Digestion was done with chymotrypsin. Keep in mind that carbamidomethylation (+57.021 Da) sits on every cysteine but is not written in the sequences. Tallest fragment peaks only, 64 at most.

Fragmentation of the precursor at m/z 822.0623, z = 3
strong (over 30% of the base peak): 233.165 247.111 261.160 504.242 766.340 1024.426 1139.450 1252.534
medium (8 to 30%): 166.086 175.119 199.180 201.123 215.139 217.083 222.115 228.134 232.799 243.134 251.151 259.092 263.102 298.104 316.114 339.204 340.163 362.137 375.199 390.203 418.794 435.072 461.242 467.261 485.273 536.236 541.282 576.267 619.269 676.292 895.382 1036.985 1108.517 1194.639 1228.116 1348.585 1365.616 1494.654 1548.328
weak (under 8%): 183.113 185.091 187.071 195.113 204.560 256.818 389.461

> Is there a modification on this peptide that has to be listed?
No, none to report.

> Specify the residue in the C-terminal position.
R, that is, arginine.

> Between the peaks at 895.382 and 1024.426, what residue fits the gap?
They sit 129.044 apart, and that matches glutamate (E) (residue mass 129.043).

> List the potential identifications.
EVKQEVKEEIIDEEFDEAER
Confidence: confident
Alternatives: -

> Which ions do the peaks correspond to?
{"175.119": "y1", "201.123": "a2", "215.139": "int EI-CO", "243.134": "int EI", "259.092": "int EE", "263.102": "int FD", "298.104": "int DEA-H2O", "316.114": "int DEA", "339.204": "b3-H2O", "375.199": "y3", "467.261": "b4-H2O", "485.273": "b4", "504.242": "y4", "541.282": "b9-H2O++", "619.269": "y5", "766.340": "y6", "895.382": "y7", "1024.426": "y8", "1036.985": "b17-NH3++", "1139.450": "y9", "1194.639": "b10-H2O", "1252.534": "y10", "1348.585": "y11-NH3", "1365.616": "y11", "1494.654": "y12"}